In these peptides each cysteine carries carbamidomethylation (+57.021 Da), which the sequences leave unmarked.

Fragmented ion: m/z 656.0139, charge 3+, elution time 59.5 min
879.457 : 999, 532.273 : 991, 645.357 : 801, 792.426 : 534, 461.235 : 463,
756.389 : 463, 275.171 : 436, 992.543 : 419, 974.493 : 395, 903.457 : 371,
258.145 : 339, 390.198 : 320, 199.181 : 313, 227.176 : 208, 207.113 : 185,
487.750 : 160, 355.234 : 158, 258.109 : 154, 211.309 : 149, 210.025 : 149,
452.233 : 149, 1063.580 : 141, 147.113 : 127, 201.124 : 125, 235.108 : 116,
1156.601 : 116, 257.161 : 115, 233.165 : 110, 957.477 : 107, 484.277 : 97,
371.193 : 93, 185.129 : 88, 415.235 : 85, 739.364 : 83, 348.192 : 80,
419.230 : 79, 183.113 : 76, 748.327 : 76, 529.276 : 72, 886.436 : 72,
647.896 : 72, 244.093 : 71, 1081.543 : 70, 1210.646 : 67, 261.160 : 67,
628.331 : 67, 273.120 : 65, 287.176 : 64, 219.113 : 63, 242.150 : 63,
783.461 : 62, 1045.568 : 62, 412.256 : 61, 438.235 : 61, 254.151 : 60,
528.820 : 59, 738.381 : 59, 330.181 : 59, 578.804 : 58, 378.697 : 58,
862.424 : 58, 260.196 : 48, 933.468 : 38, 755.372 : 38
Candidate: LLQESGQFALSFLAADQK
How sure: high
Calculated monoisotopic mass: 1965.0207 Da; Precursor mass error: -0.4 ppm; Matched intensity: 86%; Neutral mass: 1965.020 Da; Order taken from the database: S5-G6
Peaks accounted for: 147.113 = y1, 183.113 = int LS-H2O, 185.129 = int AL, 199.181 = a2, 201.124 = int LS, 207.113 = int SF-CO, 219.113 = int FA, 227.176 = b2, 233.165 = int FL-CO, 235.108 = int SF, 242.150 = int LQ, 244.093 = int DQ, 257.161 = y2-H2O, 258.109 = int QE, 258.145 = y2-NH3, 261.160 = int FL, 273.120 = int SGQ, 275.171 = y2, 330.181 = int LSF-H2O, 348.192 = int LSF, 355.234 = b3, 371.193 = int LQE, 390.198 = y3, 419.230 = int FALS, 461.235 = y4, 484.277 = b4, 532.273 = y5, 628.331 = b6, 645.357 = y6, 738.381 = b7-H2O, 739.364 = b7-NH3, 756.389 = b7, 792.426 = y7, 862.424 = y8-NH3, 879.457 = y8, 886.436 = b8-NH3, 903.457 = b8, 957.477 = b9-NH3, 974.493 = b9, 992.543 = y9, 1045.568 = y10-H2O, 1063.580 = y10, 1156.601 = b11-H2O, 1210.646 = y11

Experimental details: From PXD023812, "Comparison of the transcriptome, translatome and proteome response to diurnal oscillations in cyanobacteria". Taxon: Synechocystis sp. PCC 6803 substr. GT-I. Recorded for this sample: strain: PCC 6803 substrain GT-I; material: cells; medium: BG-11; setting: turbidostat photobioreactor, artificial day-night light regime, 7% CO2. The proteins had been digested by trypsin. How were the spectra acquired? On Q Exactive HF, using HCD.